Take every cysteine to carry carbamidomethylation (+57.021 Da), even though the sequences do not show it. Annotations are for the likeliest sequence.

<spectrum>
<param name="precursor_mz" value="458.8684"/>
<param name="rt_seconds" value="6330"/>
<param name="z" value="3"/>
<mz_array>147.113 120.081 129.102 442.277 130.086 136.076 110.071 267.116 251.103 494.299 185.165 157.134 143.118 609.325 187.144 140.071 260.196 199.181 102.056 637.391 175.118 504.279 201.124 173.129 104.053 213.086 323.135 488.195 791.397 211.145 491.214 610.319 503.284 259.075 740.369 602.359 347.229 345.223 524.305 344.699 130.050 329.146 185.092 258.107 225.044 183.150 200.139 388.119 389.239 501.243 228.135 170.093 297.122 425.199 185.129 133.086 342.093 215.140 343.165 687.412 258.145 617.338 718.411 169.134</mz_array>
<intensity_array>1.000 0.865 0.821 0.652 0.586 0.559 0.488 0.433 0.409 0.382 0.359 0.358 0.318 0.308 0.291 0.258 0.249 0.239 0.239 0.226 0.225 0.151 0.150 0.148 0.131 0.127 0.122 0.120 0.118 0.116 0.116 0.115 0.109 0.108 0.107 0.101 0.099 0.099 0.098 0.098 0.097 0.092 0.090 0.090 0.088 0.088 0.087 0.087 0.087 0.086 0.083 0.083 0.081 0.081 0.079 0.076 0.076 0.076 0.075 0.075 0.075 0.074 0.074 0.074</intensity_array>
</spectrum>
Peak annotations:
a1 102.06
imm. M 104.05
imm. F 120.08
y1-H2O 129.10
y1-NH3 130.09
y1 147.11
b2-H2O 213.09
y2 260.20
y3 347.23
b4 488.20
y4 494.30
y5 609.33
y6 740.37
Possible identities:
1. ETQEM[Oxidation]MDFSIK (0.80)
2. ETQEMM[Oxidation]DFSIK (0.15)
These differ only in where the modification sits.

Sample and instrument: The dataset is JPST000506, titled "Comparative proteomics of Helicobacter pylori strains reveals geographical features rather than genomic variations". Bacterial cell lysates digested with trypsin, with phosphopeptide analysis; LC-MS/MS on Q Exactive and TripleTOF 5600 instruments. The sample: organism: Helicobacter pylori. The protease used was trypsin.